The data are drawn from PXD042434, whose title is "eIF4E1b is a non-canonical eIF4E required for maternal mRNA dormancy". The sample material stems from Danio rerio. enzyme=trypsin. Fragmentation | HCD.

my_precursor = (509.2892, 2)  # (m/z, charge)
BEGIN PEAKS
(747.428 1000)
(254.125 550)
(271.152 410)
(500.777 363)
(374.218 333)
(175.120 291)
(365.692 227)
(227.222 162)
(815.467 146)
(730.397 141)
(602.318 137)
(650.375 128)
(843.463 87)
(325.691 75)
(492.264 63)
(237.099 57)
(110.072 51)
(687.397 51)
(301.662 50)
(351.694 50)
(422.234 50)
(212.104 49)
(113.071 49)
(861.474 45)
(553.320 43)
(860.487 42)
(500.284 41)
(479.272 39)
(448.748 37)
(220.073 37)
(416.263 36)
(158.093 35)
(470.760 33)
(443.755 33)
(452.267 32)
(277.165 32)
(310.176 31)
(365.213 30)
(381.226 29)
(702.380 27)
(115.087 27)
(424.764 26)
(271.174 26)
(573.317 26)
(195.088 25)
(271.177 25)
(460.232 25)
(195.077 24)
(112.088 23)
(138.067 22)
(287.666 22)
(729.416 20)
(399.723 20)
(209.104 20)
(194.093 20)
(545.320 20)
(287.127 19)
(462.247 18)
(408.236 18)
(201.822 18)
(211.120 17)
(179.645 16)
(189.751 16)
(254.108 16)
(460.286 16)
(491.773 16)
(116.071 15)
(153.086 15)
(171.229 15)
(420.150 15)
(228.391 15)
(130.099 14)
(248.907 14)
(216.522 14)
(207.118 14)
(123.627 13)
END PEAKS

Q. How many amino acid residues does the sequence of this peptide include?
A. 8 residues long.

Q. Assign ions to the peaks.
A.
- immonium H, 110.072
- immonium R-NH3, 112.088
- y1-NH3, 158.093
- y1, 175.120
- b2-NH3, 254.125
- b2, 271.152
- y2-NH3, 271.177
- y4 2+, 277.165
- b5 2+, 301.662
- y5 2+, 325.691
- b6 2+, 365.692
- y6 2+, 374.218
- y3, 416.263
- b7 2+, 422.234
- y7-NH3 2+, 443.755
- y7 2+, 452.267
- int. PPHQ, 460.232
- prec-H2O 2+, 500.284
- prec-NH3 2+, 500.777
- y4, 553.320
- int. PPHQI, 573.317
- b5, 602.318
- y5, 650.375
- y6-NH3, 730.397
- y6, 747.428
- a7, 815.467
- b7, 843.463

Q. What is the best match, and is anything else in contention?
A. NRPPHQIR
Posterior probability: 0.99

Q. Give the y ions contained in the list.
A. y1, y3, y4, y5, y6 and y7.